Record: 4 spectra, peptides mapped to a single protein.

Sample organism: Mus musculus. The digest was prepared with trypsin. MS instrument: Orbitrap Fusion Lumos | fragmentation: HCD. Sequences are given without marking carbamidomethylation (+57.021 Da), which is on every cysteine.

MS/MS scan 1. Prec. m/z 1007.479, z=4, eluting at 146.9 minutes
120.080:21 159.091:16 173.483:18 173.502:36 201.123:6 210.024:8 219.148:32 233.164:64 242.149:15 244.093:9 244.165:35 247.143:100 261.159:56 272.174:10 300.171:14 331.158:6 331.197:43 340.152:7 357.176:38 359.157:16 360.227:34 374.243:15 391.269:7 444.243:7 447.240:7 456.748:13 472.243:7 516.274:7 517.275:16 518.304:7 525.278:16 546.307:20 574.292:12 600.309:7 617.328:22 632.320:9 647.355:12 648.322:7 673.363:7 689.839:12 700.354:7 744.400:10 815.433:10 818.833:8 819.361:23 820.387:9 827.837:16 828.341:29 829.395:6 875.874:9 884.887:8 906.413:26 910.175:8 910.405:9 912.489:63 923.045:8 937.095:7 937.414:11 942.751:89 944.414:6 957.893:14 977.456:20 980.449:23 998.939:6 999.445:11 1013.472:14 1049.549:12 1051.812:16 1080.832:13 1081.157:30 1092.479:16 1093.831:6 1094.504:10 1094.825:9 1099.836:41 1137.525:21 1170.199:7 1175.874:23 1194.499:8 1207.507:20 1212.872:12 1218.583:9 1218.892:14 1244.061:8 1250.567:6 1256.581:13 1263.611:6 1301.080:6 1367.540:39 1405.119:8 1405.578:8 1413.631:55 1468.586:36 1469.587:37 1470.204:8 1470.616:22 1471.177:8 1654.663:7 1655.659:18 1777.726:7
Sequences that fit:
* FILQDLGSDVIPEDDEERGELYDDVDHPAAVSSPQR	99%
Labelled peaks: immonium F = 120.080; a2 = 233.164; internal-AAV = 242.149; b2 = 261.159; internal-LQD = 357.176; internal-GSDV = 359.157; b3 = 374.243; y9^2 = 456.748; y10-H2O^2 = 516.274; y10^2 = 525.278; y5 = 574.292; b5 = 617.328; y12^2 = 632.320; y6 = 673.363; y13^2 = 689.839; y7 = 744.400; y8 = 815.433; y24^3 = 910.405; y9 = 912.489; y25^3 = 942.751; y26^3 = 980.449; y27^3 = 1013.472; y10 = 1049.549; y28^3 = 1051.812; y29^3 = 1080.832; y29^3+i = 1081.157; y30^3 = 1099.836; y31^3 = 1137.525; y32^3 = 1175.874; y25-NH3^2 = 1405.119; y25^2 = 1413.631
Likely also present: VFIWTCDDASGNMWSPK, 2+, precursor 1007.45. Ions: y2 = 244.165; b2 = 247.143; y3 = 331.197; b3 = 360.227; y4 = 517.275; b4 = 546.307; b5 = 647.355; y8 = 906.413; y9 = 977.456; y10 = 1092.479; y11 = 1207.507; y12 = 1367.540; y13 = 1468.586; y14 = 1654.663

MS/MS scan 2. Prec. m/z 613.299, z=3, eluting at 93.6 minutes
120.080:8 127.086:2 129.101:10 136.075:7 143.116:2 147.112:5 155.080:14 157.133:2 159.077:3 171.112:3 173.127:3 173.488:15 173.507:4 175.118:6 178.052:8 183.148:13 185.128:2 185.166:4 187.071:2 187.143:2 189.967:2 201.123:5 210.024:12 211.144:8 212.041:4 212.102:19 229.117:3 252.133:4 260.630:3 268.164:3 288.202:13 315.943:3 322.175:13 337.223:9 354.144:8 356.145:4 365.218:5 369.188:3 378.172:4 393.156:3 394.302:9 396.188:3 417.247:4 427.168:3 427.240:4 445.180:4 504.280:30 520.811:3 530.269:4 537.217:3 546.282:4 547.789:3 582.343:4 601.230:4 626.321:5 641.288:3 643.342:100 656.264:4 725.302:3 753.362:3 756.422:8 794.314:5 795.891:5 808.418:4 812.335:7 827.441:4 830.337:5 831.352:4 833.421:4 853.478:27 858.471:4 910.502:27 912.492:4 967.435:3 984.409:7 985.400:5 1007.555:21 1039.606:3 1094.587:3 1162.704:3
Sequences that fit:
* PNPSCTSSPGPLPEEIR	99%
Labelled peaks: internal-PG-CO = 127.086; internal-PG = 155.080; y1 = 175.118; internal-PL-CO = 183.148; internal-PL = 211.144; b2 = 212.102; internal-PGP = 252.133; internal-GPL = 268.164; y2 = 288.202; y5^2 = 322.175; internal-PEE = 356.145; internal-PGPL = 365.218; b4-H2O = 378.172; b4 = 396.188; y3 = 417.247; y7^2 = 427.240; y9^2 = 504.280; y4 = 546.282; y10^2 = 547.789; y5-NH3 = 626.321; y5 = 643.342; y6 = 756.422; y7 = 853.478; y8 = 910.502; b10 = 985.400; y9 = 1007.555; y10 = 1094.587

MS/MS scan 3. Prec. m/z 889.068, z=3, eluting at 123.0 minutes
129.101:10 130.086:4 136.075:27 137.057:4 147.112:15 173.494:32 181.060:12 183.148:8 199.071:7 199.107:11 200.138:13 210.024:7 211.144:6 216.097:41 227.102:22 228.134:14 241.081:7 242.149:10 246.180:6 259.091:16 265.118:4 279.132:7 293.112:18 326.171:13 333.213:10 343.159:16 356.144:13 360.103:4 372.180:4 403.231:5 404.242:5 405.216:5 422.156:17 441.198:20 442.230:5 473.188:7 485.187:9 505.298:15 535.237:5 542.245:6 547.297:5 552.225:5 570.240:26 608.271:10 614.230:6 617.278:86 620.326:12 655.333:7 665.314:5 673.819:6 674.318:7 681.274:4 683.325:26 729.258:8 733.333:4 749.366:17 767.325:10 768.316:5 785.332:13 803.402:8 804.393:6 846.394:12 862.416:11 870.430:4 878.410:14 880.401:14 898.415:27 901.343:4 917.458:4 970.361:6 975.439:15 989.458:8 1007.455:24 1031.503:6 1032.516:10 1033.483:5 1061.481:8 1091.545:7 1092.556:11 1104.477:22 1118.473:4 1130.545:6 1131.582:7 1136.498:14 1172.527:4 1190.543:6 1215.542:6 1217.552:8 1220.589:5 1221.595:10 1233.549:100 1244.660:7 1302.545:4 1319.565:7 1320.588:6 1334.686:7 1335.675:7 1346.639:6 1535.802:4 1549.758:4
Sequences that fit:
* SQPIDDEIYEELPEEEEDTASVK	99%
Labelled peaks: y1-H2O = 129.101; y1-NH3 = 130.086; immonium Y = 136.075; y1 = 147.112; internal-PI-CO = 183.148; b2-NH3 = 199.071; internal-PE-CO = 199.107; internal-PI = 211.144; b2 = 216.097; internal-PE = 227.102; internal-EE-H2O = 241.081; y2 = 246.180; internal-EE = 259.091; internal-YE-CO = 265.118; internal-YE = 293.112; internal-PID = 326.171; y3 = 333.213; internal-PEE = 356.144; internal-DDE = 360.103; internal-YEE = 422.156; internal-PIDD = 441.198; internal-IDDE = 473.188; internal-PEEE = 485.187; y5 = 505.298; internal-EIYE = 535.237; internal-PIDDE = 570.240; y11-H2O^2 = 608.271; internal-PEEEE = 614.230; y11^2 = 617.278; y6 = 620.326; y12^2 = 673.819; y12^2+i = 674.318; internal-PIDDEI = 683.325; internal-PEEEED = 729.258; y7 = 749.366; b7-H2O = 767.325; b7 = 785.332; y8 = 878.410; b8-H2O = 880.401; b8 = 898.415; y9 = 1007.455; a9 = 1033.483; b9 = 1061.481; y10 = 1136.498; y11-H2O = 1215.542; y11 = 1233.549; b11-NH3 = 1302.545; b11 = 1319.565; y12 = 1346.639

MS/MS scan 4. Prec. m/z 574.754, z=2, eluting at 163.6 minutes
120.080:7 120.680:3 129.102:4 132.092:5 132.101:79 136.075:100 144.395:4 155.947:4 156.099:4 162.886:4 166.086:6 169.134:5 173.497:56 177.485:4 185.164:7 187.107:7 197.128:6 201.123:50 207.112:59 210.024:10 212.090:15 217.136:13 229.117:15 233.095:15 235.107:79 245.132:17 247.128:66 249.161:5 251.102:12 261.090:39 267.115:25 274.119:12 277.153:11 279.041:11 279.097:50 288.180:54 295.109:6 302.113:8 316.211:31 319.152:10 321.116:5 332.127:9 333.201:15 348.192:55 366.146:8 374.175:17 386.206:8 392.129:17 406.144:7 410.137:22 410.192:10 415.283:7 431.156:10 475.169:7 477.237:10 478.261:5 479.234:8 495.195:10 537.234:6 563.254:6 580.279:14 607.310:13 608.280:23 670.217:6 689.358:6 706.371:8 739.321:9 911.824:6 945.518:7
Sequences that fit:
* AYLMEMYDI	99%
Labelled peaks: y1 = 132.101; immonium Y = 136.075; a2 = 207.112; internal-LM-CO = 217.136; y2-H2O = 229.117; internal-ME-CO = 233.095; b2 = 235.107; internal-LM = 245.132; y2 = 247.128; internal-YL-CO = 249.161; internal-YD-CO = 251.102; internal-ME = 261.090; internal-MY-CO = 267.115; internal-YL = 277.153; internal-YD = 279.097; internal-MY = 295.109; b3 = 348.192; internal-LME = 374.175; internal-MEM = 392.129; internal-MYD = 410.137; y3 = 410.192; b4 = 479.234; internal-YLME = 537.234; a5 = 580.279; b5 = 608.280; b6 = 739.321

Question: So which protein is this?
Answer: Src kinase-associated phosphoprotein 2 (Skap2, Q3UND0).

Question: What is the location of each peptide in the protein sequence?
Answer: PNPSCTSSPGPLPEEIR (2-18), FILQDLGSDVIPEDDEERGELYDDVDHPAAVSSPQR (216-251), SQPIDDEIYEELPEEEEDTASVK (252-274), AYLMEMYDI (350-358).

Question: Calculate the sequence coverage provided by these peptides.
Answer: 85 out of 358 residues (24%).